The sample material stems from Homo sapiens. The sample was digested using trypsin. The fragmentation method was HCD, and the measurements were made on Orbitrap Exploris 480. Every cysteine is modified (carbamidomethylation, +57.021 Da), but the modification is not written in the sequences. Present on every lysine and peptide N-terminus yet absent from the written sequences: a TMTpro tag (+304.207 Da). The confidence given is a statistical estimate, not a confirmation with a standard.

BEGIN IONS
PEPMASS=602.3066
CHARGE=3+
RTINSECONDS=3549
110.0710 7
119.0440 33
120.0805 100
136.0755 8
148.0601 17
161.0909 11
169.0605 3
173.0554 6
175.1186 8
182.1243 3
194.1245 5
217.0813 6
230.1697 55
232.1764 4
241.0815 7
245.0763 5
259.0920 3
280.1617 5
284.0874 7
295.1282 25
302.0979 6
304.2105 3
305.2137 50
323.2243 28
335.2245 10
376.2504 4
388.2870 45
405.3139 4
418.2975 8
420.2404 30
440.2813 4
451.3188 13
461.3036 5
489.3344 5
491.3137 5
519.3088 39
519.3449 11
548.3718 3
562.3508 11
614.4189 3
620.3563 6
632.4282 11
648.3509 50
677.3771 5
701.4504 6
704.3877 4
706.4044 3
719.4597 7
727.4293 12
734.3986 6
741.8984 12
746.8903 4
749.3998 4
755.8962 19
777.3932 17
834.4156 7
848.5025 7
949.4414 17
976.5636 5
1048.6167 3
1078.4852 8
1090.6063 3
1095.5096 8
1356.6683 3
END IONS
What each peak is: 120.0805 -> imm F, 148.0601 -> y1, 173.0554 -> int GD, 217.0813 -> int DE-CO, 241.0815 -> int EE-H2O, 245.0763 -> int DE, 259.0920 -> int EE, 284.0874 -> int EGD-H2O, 295.1282 -> y2, 302.0979 -> int EGD, 305.2137 -> whole tag, 420.2404 -> b1, 491.3137 -> a2, 519.3088 -> b2, 562.3508 -> int EK, 620.3563 -> a3, 648.3509 -> b3, 677.3771 -> int DEK, 727.4293 -> y3, 734.3986 -> int GDEK, 746.8903 -> b8-H2O++, 749.3998 -> a4, 755.8962 -> b8++, 777.3932 -> b4, 834.4156 -> b5, 949.4414 -> b6, 1078.4852 -> b7
Potential peptides:
1. DVEEGDEKFE, probability 0.99
Mods: only the fixed ones; Calculated mass: 1803.9024 Da; Share of listed intensity explained: 57%; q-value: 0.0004; Observed mass: 1803.898 Da; Order taken from the database: none